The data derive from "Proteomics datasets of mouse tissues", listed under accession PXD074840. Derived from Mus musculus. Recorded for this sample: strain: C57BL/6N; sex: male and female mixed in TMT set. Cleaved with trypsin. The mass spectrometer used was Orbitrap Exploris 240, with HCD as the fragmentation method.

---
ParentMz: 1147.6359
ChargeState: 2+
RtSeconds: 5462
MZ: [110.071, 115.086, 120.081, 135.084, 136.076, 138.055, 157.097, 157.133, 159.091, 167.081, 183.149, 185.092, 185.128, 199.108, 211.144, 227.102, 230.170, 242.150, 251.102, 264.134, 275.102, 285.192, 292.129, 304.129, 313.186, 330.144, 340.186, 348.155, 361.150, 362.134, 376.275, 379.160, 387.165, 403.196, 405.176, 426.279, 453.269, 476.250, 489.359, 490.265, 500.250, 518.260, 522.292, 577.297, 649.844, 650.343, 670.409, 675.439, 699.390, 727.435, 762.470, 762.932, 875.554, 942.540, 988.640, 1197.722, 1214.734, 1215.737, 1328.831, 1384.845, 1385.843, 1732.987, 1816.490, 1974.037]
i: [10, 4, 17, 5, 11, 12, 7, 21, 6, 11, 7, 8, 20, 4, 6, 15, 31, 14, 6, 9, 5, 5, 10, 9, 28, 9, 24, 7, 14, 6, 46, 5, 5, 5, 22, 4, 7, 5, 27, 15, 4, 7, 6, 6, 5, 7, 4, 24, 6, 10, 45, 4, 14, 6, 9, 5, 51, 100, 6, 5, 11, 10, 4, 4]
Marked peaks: 376.275 -> y1 +K(+229.16) | 489.359 -> y2 +L | 675.439 -> y3 +W | 762.470 -> y4 +S | 875.554 -> y5 +L | 988.640 -> y6 +L | 1214.734 -> y8 +PE | 1384.845 -> y10 +GI | 185.128 -> b2 +AL | 313.186 -> b3 +Q | 476.250 -> b4 +Y | 157.133 -> a2 | 285.192 -> a3 | 330.144 -> YSP-H2O internal | 340.186 -> IPE internal | 348.155 -> YSP internal | 361.150 -> QYS-H2O internal | 379.160 -> QYS internal | 405.176 -> PSYG internal | 453.269 -> IPEL internal | 518.260 -> PSYGI internal | 136.076 -> imm(Y) | 159.091 -> imm(W) | 230.170 -> intact tag
Suggested sequence: ALQYSPSYGIPELLSWLK(+229.16)
P(correct): 0.99
Theoretical neutral mass: 2293.2561 Da
Mass error: +0.5 ppm
Matched intensity: 53%
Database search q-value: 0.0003
Species: Mus musculus